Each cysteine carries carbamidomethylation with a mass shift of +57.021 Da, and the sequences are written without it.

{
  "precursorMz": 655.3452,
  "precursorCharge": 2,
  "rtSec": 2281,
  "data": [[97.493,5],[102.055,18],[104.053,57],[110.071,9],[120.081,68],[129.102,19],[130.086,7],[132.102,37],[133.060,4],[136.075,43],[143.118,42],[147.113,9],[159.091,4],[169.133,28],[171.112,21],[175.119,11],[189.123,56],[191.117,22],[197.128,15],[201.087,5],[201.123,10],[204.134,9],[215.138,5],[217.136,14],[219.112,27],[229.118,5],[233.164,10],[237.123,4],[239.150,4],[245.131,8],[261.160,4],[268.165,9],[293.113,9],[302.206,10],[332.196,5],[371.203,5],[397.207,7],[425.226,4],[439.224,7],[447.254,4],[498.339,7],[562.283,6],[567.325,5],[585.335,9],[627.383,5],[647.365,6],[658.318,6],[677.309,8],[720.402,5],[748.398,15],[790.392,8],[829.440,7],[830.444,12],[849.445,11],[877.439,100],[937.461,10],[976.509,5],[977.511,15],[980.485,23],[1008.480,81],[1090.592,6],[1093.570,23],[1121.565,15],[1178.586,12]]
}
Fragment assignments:
877.439,b7
1008.480,b8
104.053,imm. M
189.123,y2
136.075,imm. Y
132.102,y1
1093.570,a9
980.485,a8
171.112,y2-18
102.055,imm. E
1121.565,b9
197.128,int(LT-18)
748.398,b6
217.136,int(ML-28)
1178.586,b10
849.445,a7
302.206,y3
201.123,int(DL-28)
293.113,int(YE)
585.335,b5
245.131,int(ML)
439.224,b7^2+
229.118,int(DL)
720.402,a6
567.325,b5-18
215.138,int(LT)
371.203,b3
239.150,b2-17
Best match: VRDLTYEMLGL, confident
Precursor mass error: +0.8 ppm
Bond coverage: 7 of 10
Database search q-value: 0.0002
Protein's organism: Thermoclostridium stercorarium
Residues whose order the peaks leave open: V1-D3, L4-T5

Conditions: Sample conditions: organism: SEM1b microbial consortium (Ruminiclostridium thermocellum, Coprothermobacter proteolyticus, Methanothermobacter thermautotrophicus and others); material: cells from culture; medium: spruce cellulose medium; time: 18 h. Proteins were digested with trypsin. How were the spectra acquired? On Q Exactive, using HCD.